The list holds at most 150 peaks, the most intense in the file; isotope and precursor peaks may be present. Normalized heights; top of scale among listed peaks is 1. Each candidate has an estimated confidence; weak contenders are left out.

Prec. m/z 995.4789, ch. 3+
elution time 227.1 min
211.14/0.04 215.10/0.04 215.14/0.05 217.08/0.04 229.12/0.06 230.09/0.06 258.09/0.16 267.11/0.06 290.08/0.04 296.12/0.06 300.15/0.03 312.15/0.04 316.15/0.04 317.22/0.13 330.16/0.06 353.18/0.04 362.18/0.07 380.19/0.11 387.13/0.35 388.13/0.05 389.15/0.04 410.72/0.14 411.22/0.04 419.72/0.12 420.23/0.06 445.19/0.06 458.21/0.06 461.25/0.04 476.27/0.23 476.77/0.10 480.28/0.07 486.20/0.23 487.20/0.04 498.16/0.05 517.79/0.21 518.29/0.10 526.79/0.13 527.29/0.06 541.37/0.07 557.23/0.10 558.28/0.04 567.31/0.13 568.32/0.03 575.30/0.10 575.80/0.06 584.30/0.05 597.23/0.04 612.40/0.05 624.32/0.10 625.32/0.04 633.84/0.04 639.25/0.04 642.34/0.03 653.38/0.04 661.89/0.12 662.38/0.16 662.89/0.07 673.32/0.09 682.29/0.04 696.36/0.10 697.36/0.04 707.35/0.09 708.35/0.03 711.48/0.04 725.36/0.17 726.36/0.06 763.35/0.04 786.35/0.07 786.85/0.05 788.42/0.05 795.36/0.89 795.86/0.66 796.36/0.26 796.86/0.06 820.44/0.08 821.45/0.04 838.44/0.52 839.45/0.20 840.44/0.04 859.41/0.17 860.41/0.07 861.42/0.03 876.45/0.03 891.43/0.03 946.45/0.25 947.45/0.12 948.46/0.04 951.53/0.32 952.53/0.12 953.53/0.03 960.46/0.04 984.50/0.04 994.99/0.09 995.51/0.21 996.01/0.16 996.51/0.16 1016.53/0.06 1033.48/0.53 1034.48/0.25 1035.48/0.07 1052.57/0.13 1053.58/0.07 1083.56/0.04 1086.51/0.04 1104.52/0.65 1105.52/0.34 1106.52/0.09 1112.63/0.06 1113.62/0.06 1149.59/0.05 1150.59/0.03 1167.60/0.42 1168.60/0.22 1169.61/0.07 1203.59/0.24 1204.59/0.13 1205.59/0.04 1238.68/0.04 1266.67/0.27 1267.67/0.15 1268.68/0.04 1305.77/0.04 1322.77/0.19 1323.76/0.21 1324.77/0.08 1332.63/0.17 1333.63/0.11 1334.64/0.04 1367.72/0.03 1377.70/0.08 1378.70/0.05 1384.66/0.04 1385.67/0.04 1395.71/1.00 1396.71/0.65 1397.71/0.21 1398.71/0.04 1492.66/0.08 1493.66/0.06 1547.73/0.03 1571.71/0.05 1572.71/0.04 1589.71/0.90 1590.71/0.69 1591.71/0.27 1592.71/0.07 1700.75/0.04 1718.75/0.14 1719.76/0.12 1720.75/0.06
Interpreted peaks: 211.14 -> internal LP, 215.10 -> internal DV, 215.14 -> internal TL, 217.08 -> internal TD, 229.12 -> internal VE, 230.09 -> internal PC(cam)-CO, 258.09 -> internal PC(cam), 267.11 -> b2, 290.08 -> internal C(cam)E, 300.15 -> internal EVA, 312.15 -> internal LTD-H2O, 316.15 -> internal TDV, 317.22 -> y3, 330.16 -> internal LTD, 362.18 -> b3-H2O, 380.19 -> b3, 387.13 -> internal EPC(cam), 388.13 -> internal EPC(cam) M+1, 389.15 -> internal C(cam)EV, 410.72 -> b7-H2O^2, 411.22 -> b7-H2O^2 M+1, 419.72 -> b7^2, 420.23 -> b7^2 M+1, 445.19 -> internal TDVE, 476.27 -> b8^2, 476.77 -> b8^2 M+1, 480.28 -> y4, 486.20 -> internal VEPC(cam), 487.20 -> internal VEPC(cam) M+1, 517.79 -> b9-H2O^2, 518.29 -> b9-H2O^2 M+1, 526.79 -> b9^2, 527.29 -> b9^2 M+1, 557.23 -> internal PC(cam)EVA, 567.31 -> y5, 568.32 -> y5 M+1, 575.30 -> b10-H2O^2, 575.80 -> b10-H2O^2 M+1, 584.30 -> b10^2, 624.32 -> b5, 625.32 -> b5 M+1, 633.84 -> b11^2, 696.36 -> y6, 697.36 -> a6, 707.35 -> b6-H2O, 708.35 -> b6-H2O M+1, 725.36 -> b6, 726.36 -> b6 M+1, 786.35 -> y14-H2O^2, 786.85 -> y14-H2O^2 M+1, 795.36 -> y14^2, 795.86 -> y14^2 M+1, 796.36 -> y14^2 M+2, 796.86 -> y14^2 M+3, 820.44 -> b7-H2O, 821.45 -> b7-H2O M+1, 838.44 -> b7, 839.45 -> b7 M+1, 840.44 -> b7 M+2, 859.41 -> y7, 860.41 -> y7 M+1, 861.42 -> y7 M+2, 891.43 -> b15^2, 946.45 -> y8, 947.45 -> y8 M+1, 951.53 -> b8, 952.53 -> b8 M+1, 953.53 -> b8 M+2, 1033.48 -> y9, 1034.48 -> y9 M+1, 1035.48 -> y9 M+2, 1052.57 -> b9, 1053.58 -> b9 M+1, 1086.51 -> y10-H2O, 1104.52 -> y10, 1105.52 -> y10 M+1, 1106.52 -> y10 M+2, 1149.59 -> b10-H2O, 1150.59 -> b10-H2O M+1, 1167.60 -> b10, 1168.60 -> b10 M+1, 1169.61 -> b10 M+2, 1203.59 -> y11, 1204.59 -> y11 M+1, 1205.59 -> y11 M+2, 1238.68 -> a11, 1266.67 -> b11, 1267.67 -> b11 M+1, 1268.68 -> b11 M+2, 1332.63 -> y12, 1333.63 -> y12 M+1, 1334.64 -> y12 M+2, 1367.72 -> a12, 1377.70 -> b12-H2O, 1378.70 -> b12-H2O M+1, 1395.71 -> b12, 1396.71 -> b12 M+1, 1397.71 -> b12 M+2, 1398.71 -> b12 M+3, 1492.66 -> y13, 1493.66 -> y13 M+1, 1571.71 -> y14-H2O, 1572.71 -> y14-H2O M+1, 1589.71 -> y14, 1590.71 -> y14 M+1, 1591.71 -> y14 M+2, 1592.71 -> y14 M+3, 1700.75 -> y15-H2O, 1718.75 -> y15, 1719.76 -> y15 M+1, 1720.75 -> y15 M+2
First choice: HELPFTLLTDVEPC(cam)EVASSYESYGLK
How sure: 0.99
Matched intensity: 86%
Bond coverage: 21 of 25
Neutral mass: 2983.415 Da
Order taken from the database: H1-E2, P4-F5, G24-K26
Probable second peptide in the scan: EQLASLGGEVVGEDYLPLGNTEVAPIIAK, 3+, precursor 994.86. Ions: 541.37 -> y5, 612.40 -> y6, 642.34 -> b6, 711.48 -> y7, 984.50 -> b10, 1083.56 -> b11, 1112.63 -> y11, 1322.77 -> y13, 1384.66 -> b14

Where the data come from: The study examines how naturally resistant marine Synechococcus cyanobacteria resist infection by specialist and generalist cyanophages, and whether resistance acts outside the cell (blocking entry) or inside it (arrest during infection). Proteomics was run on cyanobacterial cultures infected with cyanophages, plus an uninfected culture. Sample details: organism: Synechococcus; treatment: cyanophage infection. Proteins were proteolysed with trypsin. Instrument = Q Exactive; fragmentation = HCD.